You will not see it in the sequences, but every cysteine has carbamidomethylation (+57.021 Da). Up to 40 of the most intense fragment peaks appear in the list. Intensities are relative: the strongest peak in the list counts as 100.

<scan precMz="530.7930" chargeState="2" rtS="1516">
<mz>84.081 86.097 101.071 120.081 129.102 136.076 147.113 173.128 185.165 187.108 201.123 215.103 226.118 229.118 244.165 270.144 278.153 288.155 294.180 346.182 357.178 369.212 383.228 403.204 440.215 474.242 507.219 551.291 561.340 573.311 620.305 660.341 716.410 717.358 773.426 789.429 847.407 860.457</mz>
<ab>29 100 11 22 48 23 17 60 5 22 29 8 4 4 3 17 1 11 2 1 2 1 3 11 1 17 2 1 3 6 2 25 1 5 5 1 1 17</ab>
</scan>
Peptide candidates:
  SISISVAGGGGR: firm, 99%
Theoretical neutral mass: 1059.5673 Da | Precursor mass error: +3.9 ppm | Species: Capra hircus
Peak annotations: [(86.097, "imm. L/I"), (173.128, "a2"), (187.108, "int. SV"), (201.123, "b2"), (270.144, "b3-H2O"), (288.155, "b3"), (346.182, "y4"), (383.228, "b4-H2O"), (403.204, "y5"), (474.242, "y6"), (573.311, "y7"), (660.341, "y8"), (773.426, "y9"), (860.457, "y10")]

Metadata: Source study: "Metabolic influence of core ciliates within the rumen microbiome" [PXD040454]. The sample material stems from Capra hircus. Sample details: material: rumen fluid. The proteins had been digested by trypsin. The mass spectrometer used for acquisition was Q Exactive HF.